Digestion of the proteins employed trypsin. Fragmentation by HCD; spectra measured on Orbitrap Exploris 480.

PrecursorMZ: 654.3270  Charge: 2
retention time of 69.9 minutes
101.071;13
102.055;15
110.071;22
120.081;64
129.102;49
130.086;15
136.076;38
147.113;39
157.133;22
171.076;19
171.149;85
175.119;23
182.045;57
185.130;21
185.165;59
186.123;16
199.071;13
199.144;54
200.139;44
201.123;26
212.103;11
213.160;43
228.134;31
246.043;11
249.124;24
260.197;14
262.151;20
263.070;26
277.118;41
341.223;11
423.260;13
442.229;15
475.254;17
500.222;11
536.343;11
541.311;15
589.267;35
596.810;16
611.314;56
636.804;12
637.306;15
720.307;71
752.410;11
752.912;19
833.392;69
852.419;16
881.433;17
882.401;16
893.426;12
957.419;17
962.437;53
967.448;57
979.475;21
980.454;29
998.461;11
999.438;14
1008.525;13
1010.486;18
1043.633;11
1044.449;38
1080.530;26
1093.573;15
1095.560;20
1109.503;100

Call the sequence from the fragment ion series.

The precursor sits at m/z 654.3270 with charge 2+, so the neutral mass is 1306.639 Da.

The y-ion series, read from the C-terminus, with a start of 19.018 (water plus a proton):
y1 175.119: +156.101 = R
y(n) 589.267: +414.148 = unidentified residues
y(n) 720.307: +131.040 = M
y(n) 833.392: +113.085 = L/I
y(n) 962.437: +129.045 = E
y(n) 1109.503: +147.066 = F
From the final y ion to the whole peptide (MH+): 198.14 = perhaps V + V

b ions, from the N-terminus, starting at a proton (1.007):
b2 199.144: +198.137 = perhaps V + V
b4 475.254: +276.110 = a gap (could be E + F, in either order)

That gives [198.137 Da]FELM[414.148 Da]R; these steps do not settle the rest. L is written for L/I.

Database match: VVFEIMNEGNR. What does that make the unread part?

198.137 = VV (calculated 198.137)
414.148 = NEGN (calculated 414.150)
Peptide mass: 1306.634 Da (calculated).

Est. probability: 0.99
Labelled peaks:
  1109.50 y9
  171.15 a2
  720.31 y6
  833.39 y7
  120.08 immonium F
  199.14 b2
  962.44 y8
  589.27 y5
  175.12 y1
  475.25 b4
  102.06 immonium E